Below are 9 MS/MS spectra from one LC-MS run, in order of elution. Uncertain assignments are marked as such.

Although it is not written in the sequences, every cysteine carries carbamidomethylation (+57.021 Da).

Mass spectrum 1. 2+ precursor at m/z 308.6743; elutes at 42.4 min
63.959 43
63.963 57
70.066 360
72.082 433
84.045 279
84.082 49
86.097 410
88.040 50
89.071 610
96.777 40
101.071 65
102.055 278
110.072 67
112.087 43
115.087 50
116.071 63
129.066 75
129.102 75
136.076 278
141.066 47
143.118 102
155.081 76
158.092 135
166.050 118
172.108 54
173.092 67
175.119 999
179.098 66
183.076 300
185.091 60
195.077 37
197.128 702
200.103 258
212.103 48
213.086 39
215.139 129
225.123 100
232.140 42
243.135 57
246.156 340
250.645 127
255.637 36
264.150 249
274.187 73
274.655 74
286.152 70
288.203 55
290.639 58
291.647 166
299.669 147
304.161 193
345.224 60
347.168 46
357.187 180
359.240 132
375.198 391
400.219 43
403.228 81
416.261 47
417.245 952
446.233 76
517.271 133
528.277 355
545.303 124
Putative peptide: AVAGGGGK
Chance of being right: 0.65
Runners-up: none of these [0.35]
Matched peaks:
72.082 imm. V
375.198 y5
528.277 y7-NH3
299.669 p-H2O²⁺
545.303 y7
143.118 a2
446.233 y6
129.102 y1-H2O
84.082 imm. K-NH3

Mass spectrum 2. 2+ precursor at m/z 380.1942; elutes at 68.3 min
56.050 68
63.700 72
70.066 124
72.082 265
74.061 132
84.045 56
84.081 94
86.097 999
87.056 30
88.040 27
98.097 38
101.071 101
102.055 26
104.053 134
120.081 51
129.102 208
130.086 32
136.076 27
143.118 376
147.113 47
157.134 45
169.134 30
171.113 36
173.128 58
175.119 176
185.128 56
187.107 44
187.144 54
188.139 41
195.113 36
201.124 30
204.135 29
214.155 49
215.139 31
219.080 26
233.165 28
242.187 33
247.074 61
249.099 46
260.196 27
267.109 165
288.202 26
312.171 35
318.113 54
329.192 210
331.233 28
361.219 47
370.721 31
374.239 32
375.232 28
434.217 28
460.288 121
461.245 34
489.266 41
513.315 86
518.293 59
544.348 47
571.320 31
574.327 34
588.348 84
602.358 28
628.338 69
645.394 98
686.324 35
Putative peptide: MDAIPGR
Chance of being right: 0.95
PTMs: none; Formula: C31H54N10O10S; Matched intensity: 38%; Residues the ladder does not order: P5-G6
Matched peaks:
86.097 imm. L/I
329.192 y3
175.119 y1
104.053 imm. M
70.066 imm. P
513.315 y5
628.338 y6
247.074 b2
318.113 b3
312.171 y3-NH3
88.040 imm. D
219.080 a2

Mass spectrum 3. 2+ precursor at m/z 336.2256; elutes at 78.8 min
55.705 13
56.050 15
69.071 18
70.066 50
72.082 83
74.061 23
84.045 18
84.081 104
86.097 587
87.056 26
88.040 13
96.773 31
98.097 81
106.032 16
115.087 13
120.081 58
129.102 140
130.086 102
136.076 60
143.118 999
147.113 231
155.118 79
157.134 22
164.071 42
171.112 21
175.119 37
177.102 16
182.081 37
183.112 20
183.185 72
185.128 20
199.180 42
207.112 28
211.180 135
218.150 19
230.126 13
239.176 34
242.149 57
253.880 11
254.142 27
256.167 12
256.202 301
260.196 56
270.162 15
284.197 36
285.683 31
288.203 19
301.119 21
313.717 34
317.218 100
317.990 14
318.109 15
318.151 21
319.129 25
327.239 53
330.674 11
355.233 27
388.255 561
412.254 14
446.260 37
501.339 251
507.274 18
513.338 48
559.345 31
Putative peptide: AVIAGLK
Chance of being right: 0.70
Runners-up: none of these [0.30]
Matched peaks:
143.118 a2
86.097 imm. L/I
388.255 y4
256.202 a3
501.339 y5
147.113 y1
129.102 y1-H2O
84.081 imm. K-NH3
130.086 y1-NH3
317.218 y3
72.082 imm. V
242.149 internal IAG
260.196 y2
327.239 a4
284.197 b3
355.233 b4
157.134 internal IA-CO
171.112 b2
185.128 internal IA
412.254 b5

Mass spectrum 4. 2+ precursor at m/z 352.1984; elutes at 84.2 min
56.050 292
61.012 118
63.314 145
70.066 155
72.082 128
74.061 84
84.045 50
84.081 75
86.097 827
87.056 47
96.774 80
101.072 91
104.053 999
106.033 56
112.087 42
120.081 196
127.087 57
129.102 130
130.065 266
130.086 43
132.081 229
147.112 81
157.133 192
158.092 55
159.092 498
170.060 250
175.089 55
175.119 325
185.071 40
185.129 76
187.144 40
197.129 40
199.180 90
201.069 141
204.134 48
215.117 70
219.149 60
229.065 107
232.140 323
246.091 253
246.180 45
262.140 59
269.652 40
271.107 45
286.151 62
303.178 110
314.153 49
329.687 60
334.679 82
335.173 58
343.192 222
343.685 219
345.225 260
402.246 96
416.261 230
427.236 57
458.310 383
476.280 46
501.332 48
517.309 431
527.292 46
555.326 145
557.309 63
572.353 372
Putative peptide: VMAGLGR
Chance of being right: 0.55
Runners-up: none of these [0.45]
Matched peaks:
104.053 imm. M
86.097 imm. L/I
175.119 y1
232.140 y2
345.225 y3
343.192 p-H2O²⁺
343.685 p-NH3²⁺
72.082 imm. V
402.246 y4
215.117 y2-NH3
158.092 y1-NH3
112.087 imm. R-NH3

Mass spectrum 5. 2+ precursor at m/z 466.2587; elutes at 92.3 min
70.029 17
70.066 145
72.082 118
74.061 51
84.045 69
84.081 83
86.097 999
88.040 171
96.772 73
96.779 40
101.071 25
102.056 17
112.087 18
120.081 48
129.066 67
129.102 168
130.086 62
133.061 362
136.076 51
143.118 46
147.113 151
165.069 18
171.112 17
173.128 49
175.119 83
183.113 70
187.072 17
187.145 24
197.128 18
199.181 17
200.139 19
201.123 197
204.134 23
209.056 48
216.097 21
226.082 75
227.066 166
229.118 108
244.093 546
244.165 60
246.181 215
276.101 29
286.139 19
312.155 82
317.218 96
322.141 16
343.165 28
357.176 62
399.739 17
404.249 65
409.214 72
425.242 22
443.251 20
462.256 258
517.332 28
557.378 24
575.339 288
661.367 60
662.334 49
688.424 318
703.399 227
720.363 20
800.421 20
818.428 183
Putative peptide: DQLISEVK
Chance of being right: 0.75
Runners-up: none of these [0.25]
Matched peaks:
86.097 imm. L/I
244.093 b2
688.424 y6
575.339 y5
462.256 y4
246.181 y2
201.123 internal IS
88.040 a1
129.102 y1-H2O
227.066 b2-NH3
147.113 y1
72.082 imm. V
229.118 internal EV
84.081 imm. K-NH3
226.082 b2-H2O
183.113 internal IS-H2O
84.045 imm. E-H2O
357.176 b3
130.086 y1-NH3
173.128 internal IS-CO
101.071 imm. Q
216.097 a2
443.251 internal LISE
102.056 imm. E
399.739 y7-H2O²⁺

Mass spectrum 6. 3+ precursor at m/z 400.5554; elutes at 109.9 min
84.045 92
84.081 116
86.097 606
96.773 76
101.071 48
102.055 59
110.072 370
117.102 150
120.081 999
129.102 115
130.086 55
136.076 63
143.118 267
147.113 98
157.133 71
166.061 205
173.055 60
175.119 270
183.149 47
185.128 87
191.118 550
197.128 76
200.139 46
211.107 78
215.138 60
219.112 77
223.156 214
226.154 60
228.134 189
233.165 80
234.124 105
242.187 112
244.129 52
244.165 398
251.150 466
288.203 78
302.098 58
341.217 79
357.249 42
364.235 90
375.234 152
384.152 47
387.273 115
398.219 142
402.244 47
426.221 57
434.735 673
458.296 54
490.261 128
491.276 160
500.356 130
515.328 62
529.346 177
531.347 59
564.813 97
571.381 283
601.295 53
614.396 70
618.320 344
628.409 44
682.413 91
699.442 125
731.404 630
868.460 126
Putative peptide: AFIHIQDTVR
Chance of being right: 0.99
PTMs: none; Formula: C54H86N16O15; Matched intensity: 60%; Residues the ladder does not order: T8-V9
Matched peaks:
120.081 imm. F
434.735 y7²⁺
731.404 y6
86.097 imm. L/I
191.118 a2
251.150 internal IH
110.072 imm. H
618.320 y5
175.119 y1
223.156 internal IH-CO
491.276 y8²⁺
375.234 y3
398.219 internal FIH
490.261 y4
868.460 y7
564.813 y9²⁺
84.045 imm. Q-NH3
364.235 internal IHI
219.112 b2
426.221 y7-NH3²⁺
601.295 y5-NH3
101.071 imm. Q

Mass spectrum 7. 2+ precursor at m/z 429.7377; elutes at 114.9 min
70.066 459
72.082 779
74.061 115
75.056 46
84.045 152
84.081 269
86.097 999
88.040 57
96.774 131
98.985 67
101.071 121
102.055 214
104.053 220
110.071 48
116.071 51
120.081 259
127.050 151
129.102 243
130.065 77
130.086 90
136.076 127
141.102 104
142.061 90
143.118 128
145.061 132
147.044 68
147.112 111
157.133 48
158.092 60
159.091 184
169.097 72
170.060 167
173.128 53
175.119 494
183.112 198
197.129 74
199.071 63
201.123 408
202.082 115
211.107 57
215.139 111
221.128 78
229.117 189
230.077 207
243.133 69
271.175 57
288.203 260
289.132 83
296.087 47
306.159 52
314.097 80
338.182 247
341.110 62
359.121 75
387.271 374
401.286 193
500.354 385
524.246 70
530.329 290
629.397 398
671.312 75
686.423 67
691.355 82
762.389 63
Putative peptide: GEGDLIVR
Chance of being right: 0.30
Runners-up: none of these [0.70]
Matched peaks:
86.097 imm. L/I
72.082 imm. V
175.119 y1
500.354 y4
387.271 y3
102.055 imm. E
84.045 imm. E-H2O
359.121 b4
341.110 b4-H2O
158.092 y1-NH3
88.040 imm. D

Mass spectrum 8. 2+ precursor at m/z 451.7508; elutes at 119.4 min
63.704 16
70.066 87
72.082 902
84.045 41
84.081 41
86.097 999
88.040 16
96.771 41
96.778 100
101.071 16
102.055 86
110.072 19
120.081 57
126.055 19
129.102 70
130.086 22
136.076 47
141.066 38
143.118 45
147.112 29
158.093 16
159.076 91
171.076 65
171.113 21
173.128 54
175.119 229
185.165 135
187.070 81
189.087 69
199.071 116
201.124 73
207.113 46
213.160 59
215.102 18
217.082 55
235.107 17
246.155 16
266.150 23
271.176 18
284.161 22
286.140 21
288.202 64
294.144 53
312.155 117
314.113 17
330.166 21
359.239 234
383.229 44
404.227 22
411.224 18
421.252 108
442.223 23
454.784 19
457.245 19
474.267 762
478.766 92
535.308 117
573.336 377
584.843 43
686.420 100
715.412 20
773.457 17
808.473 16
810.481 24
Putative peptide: ESLVDAIR
Chance of being right: 0.99
PTMs: none; Formula: C38H67N11O14; Matched intensity: 77%; Residues the ladder does not order: none
Matched peaks:
86.097 imm. L/I
72.082 imm. V
474.267 y4
573.336 y5
359.239 y3
175.119 y1
185.165 internal LV-CO
312.155 b3-H2O
199.071 b2-H2O
686.420 y6
159.076 internal DA-CO
102.055 a1
187.070 internal DA
201.124 internal SL
189.087 a2
288.202 y2
213.160 internal LV
217.082 b2
173.128 internal SL-CO
84.045 imm. E-H2O
330.166 b3
286.140 internal VDA
457.245 y4-NH3
215.102 internal VD
411.224 b4-H2O
271.176 y2-NH3
773.457 y7
88.040 imm. D
158.093 y1-NH3

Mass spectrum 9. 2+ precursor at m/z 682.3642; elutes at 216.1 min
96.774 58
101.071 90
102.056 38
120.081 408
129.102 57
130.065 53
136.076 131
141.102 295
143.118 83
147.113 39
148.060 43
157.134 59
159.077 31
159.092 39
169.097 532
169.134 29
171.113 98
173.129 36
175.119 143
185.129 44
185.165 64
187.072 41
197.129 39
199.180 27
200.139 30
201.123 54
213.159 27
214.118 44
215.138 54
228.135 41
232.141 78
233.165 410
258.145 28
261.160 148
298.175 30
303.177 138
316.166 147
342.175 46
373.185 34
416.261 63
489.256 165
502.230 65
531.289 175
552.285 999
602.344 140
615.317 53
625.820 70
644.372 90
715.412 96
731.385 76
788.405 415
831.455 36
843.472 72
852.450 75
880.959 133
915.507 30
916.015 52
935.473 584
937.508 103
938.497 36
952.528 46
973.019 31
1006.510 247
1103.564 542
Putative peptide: LFPAFGELWAGR
Chance of being right: 0.99
PTMs: none; Formula: C67H94N16O15; Matched intensity: 71%; Residues the ladder does not order: none
Matched peaks:
552.285 y10²⁺
935.473 y8
1103.564 y10
169.097 internal PA
788.405 y7
233.165 a2
120.081 imm. F
141.102 internal PA-CO
1006.510 y9
489.256 y4
261.160 b2
316.166 internal FPA
175.119 y1
602.344 y5
303.177 y3
232.141 y2
731.385 y6
625.820 y11²⁺
502.230 internal PAFGE
615.317 internal PAFGEL
187.072 internal GE
159.092 imm. W
102.056 imm. E
373.185 internal PAFG
159.077 internal GE-CO

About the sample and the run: Protease used: trypsin. Acquisition details: instrument Q Exactive, fragmentation HCD.